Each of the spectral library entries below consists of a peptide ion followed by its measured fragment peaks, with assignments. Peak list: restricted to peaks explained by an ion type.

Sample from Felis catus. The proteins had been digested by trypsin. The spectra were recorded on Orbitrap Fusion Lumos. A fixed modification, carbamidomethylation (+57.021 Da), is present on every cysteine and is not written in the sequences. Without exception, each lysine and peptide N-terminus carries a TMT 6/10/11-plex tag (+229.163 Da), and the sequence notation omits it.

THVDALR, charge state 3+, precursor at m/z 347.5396
110.07 73 immonium H
157.13 13 AL-CO internal
158.09 20 y1-NH3
159.08 6 DA-CO internal
175.12 67 y1
185.13 7 AL internal
187.07 12 DA internal
215.10 9 VD internal
230.17 51 whole tag
234.64 16 b2(2+)
271.18 25 y2-NH3
286.14 9 VDA internal
288.20 10 y2
303.22 33 a1
331.22 93 b1
341.69 21 b4(2+)
342.21 7 y3-NH3
359.24 84 y3
440.28 44 a2
450.27 14 b2-H2O
457.24 11 y4-NH3
468.28 76 b2
474.27 100 y4
573.34 29 y5
Conf.: confident